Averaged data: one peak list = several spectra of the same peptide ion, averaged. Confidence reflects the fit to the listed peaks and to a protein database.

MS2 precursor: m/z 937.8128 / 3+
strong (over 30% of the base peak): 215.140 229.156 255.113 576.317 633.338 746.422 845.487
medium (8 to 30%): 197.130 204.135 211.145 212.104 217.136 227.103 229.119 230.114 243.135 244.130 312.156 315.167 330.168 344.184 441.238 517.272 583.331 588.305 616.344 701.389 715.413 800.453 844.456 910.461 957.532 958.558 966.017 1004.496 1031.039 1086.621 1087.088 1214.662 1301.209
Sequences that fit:
  LTDVNWAGFYLLEDDTLVLGPFQGK: probable
PTMs: none
Monoisotopic mass: 2810.4167 Da
Backbone bonds with an ion: 8 of 24
Stretches of unproven order: L1-T2, V4-F9, Y10-L17, P21-Q23, G24-K25
Fragment matches: [(197.130, "b2-H2O"), (204.135, "y2"), (215.140, "b2"), (312.156, "b3-H2O"), (315.167, "y3-NH3"), (330.168, "b3"), (576.317, "y5"), (633.338, "y6"), (746.422, "y7"), (845.487, "y8"), (1004.496, "b9")]

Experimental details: Derived from Escherichia coli. Method used for fragmentation: HCD.